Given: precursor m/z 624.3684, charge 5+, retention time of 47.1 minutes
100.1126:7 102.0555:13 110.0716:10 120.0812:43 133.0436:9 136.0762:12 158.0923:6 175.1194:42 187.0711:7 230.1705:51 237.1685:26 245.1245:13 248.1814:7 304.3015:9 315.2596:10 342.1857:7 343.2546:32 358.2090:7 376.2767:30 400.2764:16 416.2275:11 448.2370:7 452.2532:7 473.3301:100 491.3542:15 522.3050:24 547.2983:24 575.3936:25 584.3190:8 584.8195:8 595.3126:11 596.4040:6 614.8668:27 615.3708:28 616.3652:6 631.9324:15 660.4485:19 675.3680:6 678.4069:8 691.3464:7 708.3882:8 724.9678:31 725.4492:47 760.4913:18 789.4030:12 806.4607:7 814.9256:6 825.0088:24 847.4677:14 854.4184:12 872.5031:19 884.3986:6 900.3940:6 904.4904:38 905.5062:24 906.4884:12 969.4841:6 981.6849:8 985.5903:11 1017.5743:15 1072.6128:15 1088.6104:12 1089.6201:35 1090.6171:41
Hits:
  [TMT6plex]-K[TMT6plex]LPLAPALGEAEPTGPVETSDLPK[TMT6plex] (strong, 90%)
Mods: a TMT 6/10/11-plex tag on the N-terminus, a TMT 6/10/11-plex tag on K1 and a TMT 6/10/11-plex tag on K24
Chemical formula: C133[13C]12H240N29[15N]3O42
Theoretical neutral mass: 3116.7942 Da
Matched intensity: 34%
Backbone bonds with an ion: 9 of 23
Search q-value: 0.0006
Source protein: Cyclin-K (Ccnk, A1L1L5)
Organism: Rattus norvegicus
Stretches of unproven order: K1-A5, P6-A7, P13-L22
Peaks accounted for:
- 102.0555: immonium E
- 230.1705: cleaved tag
- 237.1685: y2++
- 376.2767: y1+
- 452.2532: internal PTGPV
- 473.3301: y2+
- 575.3936: b7++
- 631.9324: b8++
- 660.4485: b9++
- 724.9678: b10++
- 760.4913: b11++
- 825.0088: b12++
- 872.5031: y6-NH3+
- 981.6849: b5+

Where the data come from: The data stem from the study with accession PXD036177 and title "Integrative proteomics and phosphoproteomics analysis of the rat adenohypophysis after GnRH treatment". The specimen is from Rattus norvegicus. Experimental condition: material: adenohypophysis; multiplexed conditions: negative control and GnRH (gonadorelin) treated. Digested with trypsin. Instrument used: Q Exactive HF. Fragmentation used: HCD.